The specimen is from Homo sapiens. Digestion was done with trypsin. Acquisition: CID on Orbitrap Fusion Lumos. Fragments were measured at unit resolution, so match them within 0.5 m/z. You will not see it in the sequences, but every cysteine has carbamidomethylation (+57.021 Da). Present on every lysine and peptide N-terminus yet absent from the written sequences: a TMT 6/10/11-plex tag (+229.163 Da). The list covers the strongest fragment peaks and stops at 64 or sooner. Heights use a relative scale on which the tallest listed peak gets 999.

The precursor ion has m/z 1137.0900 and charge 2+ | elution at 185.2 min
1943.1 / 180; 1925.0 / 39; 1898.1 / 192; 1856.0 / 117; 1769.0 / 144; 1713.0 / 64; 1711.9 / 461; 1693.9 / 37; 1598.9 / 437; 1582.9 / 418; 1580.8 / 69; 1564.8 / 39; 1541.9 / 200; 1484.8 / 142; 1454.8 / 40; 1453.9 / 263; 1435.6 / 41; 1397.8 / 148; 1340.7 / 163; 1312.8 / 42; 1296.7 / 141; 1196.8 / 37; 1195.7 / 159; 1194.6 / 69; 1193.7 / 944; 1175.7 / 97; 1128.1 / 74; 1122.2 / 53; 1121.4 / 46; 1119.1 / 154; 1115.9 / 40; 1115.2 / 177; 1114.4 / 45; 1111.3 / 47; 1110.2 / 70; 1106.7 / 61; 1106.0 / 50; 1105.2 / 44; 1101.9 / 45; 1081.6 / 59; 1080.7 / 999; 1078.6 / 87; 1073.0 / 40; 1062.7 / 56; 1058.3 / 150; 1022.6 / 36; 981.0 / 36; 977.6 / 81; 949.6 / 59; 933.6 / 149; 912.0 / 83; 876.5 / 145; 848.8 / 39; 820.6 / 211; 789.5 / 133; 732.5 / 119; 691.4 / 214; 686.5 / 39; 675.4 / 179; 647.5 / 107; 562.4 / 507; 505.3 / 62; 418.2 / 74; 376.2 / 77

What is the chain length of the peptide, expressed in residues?
Peptide length = 17 residues.

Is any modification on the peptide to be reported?
Negative.

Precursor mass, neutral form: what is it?
2272.165 Da, where the mass equals 2 times (m/z − 1.00728).

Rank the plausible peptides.
#1 TSSGLGGSTTDFLEEWK | near certain, 99%

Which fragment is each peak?
376.2 = y1, 691.4 = y3, 820.6 = y4, 933.6 = y5, 1080.7 = y6, 1195.7 = y7, 1296.7 = y8, 1397.8 = y9, 1484.8 = y10, 1541.9 = y11, 1598.9 = y12, 1711.9 = y13, 1769.0 = y14, 1856.0 = y15, 1943.1 = y16, 418.2 = b2, 505.3 = b3, 675.4 = b5, 732.5 = b6, 789.5 = b7, 876.5 = b8, 977.6 = b9, 1078.6 = b10, 1193.7 = b11, 1340.7 = b12, 1453.9 = b13, 1582.9 = b14, 1898.1 = b16, 1062.7 = y6-H2O, 1580.8 = y12-H2O, 1925.0 = y16-H2O, 1175.7 = b11-H2O, 1564.8 = b14-H2O, 647.5 = a5, 1312.8 = a12, 562.4 = b4 or y2, 1128.1 = precursor-H2O^2+, 1081.6 = y6 13C, 1194.6 = b11 13C, 1196.8 = y7 13C, 1454.8 = b13 13C, 1713.0 = y13 13C

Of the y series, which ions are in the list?
y1, y3, y4, y5, y6, y7, y8, y9, y10, y11, y12, y13, y14, y15 and y16.

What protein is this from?
PRKC apoptosis WT1 regulator protein (PAWR, Q96IZ0), residues 8 to 24.